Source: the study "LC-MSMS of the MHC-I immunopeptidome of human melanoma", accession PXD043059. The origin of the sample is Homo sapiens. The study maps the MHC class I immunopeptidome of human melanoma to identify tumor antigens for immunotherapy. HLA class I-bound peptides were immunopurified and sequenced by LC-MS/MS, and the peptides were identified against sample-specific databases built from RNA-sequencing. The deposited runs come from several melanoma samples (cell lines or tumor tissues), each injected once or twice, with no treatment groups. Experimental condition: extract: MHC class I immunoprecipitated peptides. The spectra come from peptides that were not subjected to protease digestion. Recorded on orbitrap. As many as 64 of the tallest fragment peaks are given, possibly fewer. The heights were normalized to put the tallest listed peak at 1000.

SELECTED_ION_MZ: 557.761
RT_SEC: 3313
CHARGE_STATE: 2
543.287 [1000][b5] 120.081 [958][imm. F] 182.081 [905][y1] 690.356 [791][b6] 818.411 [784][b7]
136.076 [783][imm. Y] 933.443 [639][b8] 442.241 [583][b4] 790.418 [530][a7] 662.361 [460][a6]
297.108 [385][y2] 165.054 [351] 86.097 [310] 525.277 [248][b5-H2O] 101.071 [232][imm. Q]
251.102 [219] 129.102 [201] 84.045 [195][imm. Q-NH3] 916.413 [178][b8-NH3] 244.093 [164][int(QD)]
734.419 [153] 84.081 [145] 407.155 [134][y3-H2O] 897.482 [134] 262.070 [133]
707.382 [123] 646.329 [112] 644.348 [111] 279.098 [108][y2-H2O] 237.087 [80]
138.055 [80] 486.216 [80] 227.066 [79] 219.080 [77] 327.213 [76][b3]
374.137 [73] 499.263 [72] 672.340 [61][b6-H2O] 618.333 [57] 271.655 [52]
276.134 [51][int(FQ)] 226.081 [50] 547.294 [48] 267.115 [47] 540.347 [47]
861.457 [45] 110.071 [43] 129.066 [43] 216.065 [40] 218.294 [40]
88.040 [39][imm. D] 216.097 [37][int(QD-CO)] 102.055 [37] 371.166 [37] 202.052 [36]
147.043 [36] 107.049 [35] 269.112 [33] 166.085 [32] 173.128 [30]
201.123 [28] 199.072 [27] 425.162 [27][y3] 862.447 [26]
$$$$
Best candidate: RVADTFQDY
Estimated probability: 0.99
Also possible: none close
Modifications: none
Calculated mass: 1113.5091 Da
Explained intensity: 73%
Taxon: Homo sapiens